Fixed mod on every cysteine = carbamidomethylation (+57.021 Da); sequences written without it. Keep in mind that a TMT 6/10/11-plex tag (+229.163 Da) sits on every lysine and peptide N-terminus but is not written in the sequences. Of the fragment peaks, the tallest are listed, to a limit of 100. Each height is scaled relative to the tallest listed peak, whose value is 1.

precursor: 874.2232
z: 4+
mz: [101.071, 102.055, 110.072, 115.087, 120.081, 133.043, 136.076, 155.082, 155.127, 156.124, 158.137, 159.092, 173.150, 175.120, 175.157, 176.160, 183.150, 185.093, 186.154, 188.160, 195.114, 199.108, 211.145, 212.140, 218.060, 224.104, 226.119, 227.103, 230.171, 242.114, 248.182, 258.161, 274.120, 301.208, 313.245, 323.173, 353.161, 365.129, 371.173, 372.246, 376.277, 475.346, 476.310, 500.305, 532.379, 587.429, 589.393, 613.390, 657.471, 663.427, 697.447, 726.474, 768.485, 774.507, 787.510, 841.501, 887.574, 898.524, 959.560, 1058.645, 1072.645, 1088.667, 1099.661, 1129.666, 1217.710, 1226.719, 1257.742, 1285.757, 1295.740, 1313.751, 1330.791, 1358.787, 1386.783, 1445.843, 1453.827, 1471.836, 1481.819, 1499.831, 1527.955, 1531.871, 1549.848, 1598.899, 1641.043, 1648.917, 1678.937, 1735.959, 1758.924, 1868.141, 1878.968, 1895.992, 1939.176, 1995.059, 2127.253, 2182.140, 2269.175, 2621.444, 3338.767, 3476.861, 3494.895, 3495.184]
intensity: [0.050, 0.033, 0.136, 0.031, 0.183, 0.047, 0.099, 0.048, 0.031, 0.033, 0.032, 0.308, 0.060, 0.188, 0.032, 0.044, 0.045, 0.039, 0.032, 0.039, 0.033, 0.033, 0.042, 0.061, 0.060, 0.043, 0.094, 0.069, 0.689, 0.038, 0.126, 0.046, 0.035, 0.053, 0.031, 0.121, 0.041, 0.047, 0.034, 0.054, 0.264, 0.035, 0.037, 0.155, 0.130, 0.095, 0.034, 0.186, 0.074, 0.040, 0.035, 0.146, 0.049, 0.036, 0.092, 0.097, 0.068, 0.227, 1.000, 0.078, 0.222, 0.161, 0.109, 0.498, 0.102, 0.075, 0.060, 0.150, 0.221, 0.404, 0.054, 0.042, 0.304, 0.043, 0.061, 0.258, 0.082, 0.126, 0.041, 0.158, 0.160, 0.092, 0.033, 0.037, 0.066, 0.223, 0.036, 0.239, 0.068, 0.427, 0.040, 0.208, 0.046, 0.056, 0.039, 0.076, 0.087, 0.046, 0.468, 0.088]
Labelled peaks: y1 (175.120); y2 (532.379); y4 (774.507); y7 (1088.667); y8 (1217.710); y9 (1330.791); y11 (1531.871); y12 (1678.937); y13 (1735.959); y14 (1895.992); y15 (1995.059); b1 (587.429); b3 (787.510); b5 (959.560); b6 (1072.645); b7 (1129.666); b8 (1226.719); b9 (1313.751); b10 (1499.831); b11 (1598.899); b12 (1758.924); y14-NH3 (1878.968); b9-H2O (1295.740); b10-H2O (1481.819); a9 (1285.757); a10 (1471.836); int. GP (155.082); int. PS (185.093); int. CG (218.060); int. GPS-H2O (224.104); int. GPS (242.114); int. SW (274.120); int. PSW-H2O (353.161); int. CGF (365.129); int. PSW (371.173); imm. Q (101.071); imm. E (102.055); imm. F (120.081); imm. C(cam) (133.043); imm. W (159.092); whole tag (230.171)
Possible peptides:
1. KAEGDLGPSWVCGFSNLESQVLEKR - 0.99
Modified residues: only the fixed ones
Calculated monoisotopic mass: 3492.8644 Da
Error: -0.2 ppm
Bond coverage: 18 of 24
Protein match: Tubulin-specific chaperone C (TBCC, Q15814)
Organism: Homo sapiens
Observed mass: 3492.864 Da

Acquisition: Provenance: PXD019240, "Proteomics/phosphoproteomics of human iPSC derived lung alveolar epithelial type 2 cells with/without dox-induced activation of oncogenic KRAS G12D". Organism(s): Homo sapiens. The sample: strain: iPSC line with NKX2-1 GFP and SFTPC tdTomato reporters; material: iPSC-derived alveolar epithelial type 2 cells; genotype: doxycycline-inducible KRAS G12D in AAVS1; extract: whole proteome; tmt mix: doxycycline vs vehicle. The digestion used trypsin. These spectra were measured on Q Exactive HF-X. Processing: isotope clusters collapsed and converted to charge 1; other peaks left as measured.